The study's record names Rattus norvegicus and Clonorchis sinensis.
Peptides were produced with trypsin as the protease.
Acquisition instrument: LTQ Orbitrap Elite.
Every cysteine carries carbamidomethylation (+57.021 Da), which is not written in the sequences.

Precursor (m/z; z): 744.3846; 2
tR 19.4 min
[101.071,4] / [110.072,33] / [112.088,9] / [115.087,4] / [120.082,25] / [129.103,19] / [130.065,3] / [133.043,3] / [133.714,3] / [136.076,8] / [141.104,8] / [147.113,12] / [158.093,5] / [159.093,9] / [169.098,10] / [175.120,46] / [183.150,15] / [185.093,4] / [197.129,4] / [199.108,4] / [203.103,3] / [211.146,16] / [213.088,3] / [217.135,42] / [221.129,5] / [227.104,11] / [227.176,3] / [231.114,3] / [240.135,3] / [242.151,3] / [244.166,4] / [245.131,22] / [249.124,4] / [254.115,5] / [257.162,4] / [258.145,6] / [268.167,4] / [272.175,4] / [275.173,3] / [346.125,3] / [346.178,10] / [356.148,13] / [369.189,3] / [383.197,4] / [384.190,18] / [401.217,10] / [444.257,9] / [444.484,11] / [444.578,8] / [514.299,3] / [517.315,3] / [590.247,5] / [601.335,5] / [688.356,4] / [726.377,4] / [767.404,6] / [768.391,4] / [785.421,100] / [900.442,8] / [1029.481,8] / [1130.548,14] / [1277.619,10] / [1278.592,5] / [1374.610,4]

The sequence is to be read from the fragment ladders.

The 2+ precursor at m/z 744.3846 corresponds to a neutral mass of 1486.755 Da.

We read the y series from the C-terminus, starting from water plus a proton (19.018):
y1 175.120: +156.102 = R
y3 401.217: +226.097 = a gap that may be E + P (this step gives no order)
y4 514.299: +113.082 = L/I
y5 601.335: +87.036 = S
y6 688.356: +87.021 = S
y7 785.421: +97.065 = P
y8 900.442: +115.021 = D
y9 1029.481: +129.039 = E
y10 1130.548: +101.067 = T
y11 1277.619: +147.071 = F
Interval from the last y ion to the full peptide (MH+): 210.14 = a gap that may be L/I + P (this step gives no order)

That gives {210.14}FTEDPSSL{226.097}R; these steps do not settle the rest. Any L could be I.

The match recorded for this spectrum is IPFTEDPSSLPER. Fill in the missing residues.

210.14 = IP (calculated 210.137)
226.097 = PE (calculated 226.095)
Peptide mass: 1486.730 Da (calculated).

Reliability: 99%
Annotated peaks:
175.120 → y1
401.217 → y3
514.299 → y4
601.335 → y5
688.356 → y6
785.421 → y7
900.442 → y8
1029.481 → y9
1130.548 → y10
1277.619 → y11
211.146 → b2
158.093 → y1-NH3
383.197 → y3-H2O
384.190 → y3-NH3
767.404 → y7-H2O
768.391 → y7-NH3
183.150 → a2
185.093 → int. PS
199.108 → int. PE-CO
213.088 → int. DP
217.135 → int. PF-CO
221.129 → int. FT-CO
227.104 → int. PE
231.114 → int. FT-H2O
245.131 → int. PF
249.124 → int. FT
346.125 → int. TED
346.178 → int. PFT
590.247 → int. PFTED
112.088 → imm(R-NH3)
120.082 → imm(F)